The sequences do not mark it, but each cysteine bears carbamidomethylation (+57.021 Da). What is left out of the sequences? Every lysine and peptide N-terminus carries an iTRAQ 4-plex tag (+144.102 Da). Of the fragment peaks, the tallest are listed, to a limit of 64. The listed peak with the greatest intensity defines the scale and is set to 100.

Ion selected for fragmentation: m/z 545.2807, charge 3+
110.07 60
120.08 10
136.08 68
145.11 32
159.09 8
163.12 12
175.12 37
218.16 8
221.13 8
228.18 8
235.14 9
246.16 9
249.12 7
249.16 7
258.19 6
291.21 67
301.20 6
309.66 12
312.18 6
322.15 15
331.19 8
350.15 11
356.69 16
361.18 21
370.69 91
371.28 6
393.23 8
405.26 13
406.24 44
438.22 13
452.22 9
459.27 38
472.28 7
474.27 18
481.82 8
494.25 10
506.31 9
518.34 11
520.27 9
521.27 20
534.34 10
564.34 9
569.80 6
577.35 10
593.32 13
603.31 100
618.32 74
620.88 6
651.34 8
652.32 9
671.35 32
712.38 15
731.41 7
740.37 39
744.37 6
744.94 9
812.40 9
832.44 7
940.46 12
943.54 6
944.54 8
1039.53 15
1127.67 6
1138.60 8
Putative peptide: TDIEHYIPDDK
Certainty: very high, 99%
Alternatives: n/a
Molecular formula: C67[13C]6H112N16[15N]2O24; Theoretical neutral mass: 1632.8239 Da; Precursor mass error: -2.2 ppm; Protein: Hyaluronidase PH-20 (Spam1, P48794); Taxon: Mus musculus; Observed mass: 1632.820 Da
Matched peaks:
110.07 60 Imm-H
120.08 10 n/a
136.08 68 Imm-Y
145.11 32 intact tag
159.09 8 n/a
163.12 12 n/a
175.12 37 n/a
218.16 8 a1
221.13 8 n/a
228.18 8 n/a
235.14 9 n/a
246.16 9 b1
249.12 7 n/a
249.16 7 n/a
258.19 6 n/a
291.21 67 y1
301.20 6 n/a
309.66 12 y4²⁺
312.18 6 n/a
322.15 15 n/a
331.19 8 n/a
350.15 11 n/a
356.69 16 n/a
361.18 21 b2
370.69 91 b5²⁺
371.28 6 n/a
393.23 8 n/a
405.26 13 n/a
406.24 44 y2
438.22 13 n/a
452.22 9 b6²⁺
459.27 38 n/a
472.28 7 n/a
474.27 18 b3
481.82 8 n/a
494.25 10 n/a
506.31 9 n/a
518.34 11 n/a
520.27 9 n/a
521.27 20 y3
534.34 10 n/a
564.34 9 n/a
569.80 6 n/a
577.35 10 n/a
593.32 13 n/a
603.31 100 b4
618.32 74 y4
620.88 6 n/a
651.34 8 n/a
652.32 9 n/a
671.35 32 n/a
712.38 15 a5
731.41 7 y5
740.37 39 b5
744.37 6 n/a
744.94 9 n/a
812.40 9 n/a
832.44 7 n/a
940.46 12 n/a
943.54 6 n/a
944.54 8 n/a
1039.53 15 n/a
1127.67 6 n/a
1138.60 8 n/a

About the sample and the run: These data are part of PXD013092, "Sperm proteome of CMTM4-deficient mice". Origin (species): Mus musculus. Conditions of this sample: material: sperm; itraq mix: Cmtm4 knockout and wild type. Enzyme used for proteolysis: trypsin. Analysis was carried out on Q Exactive.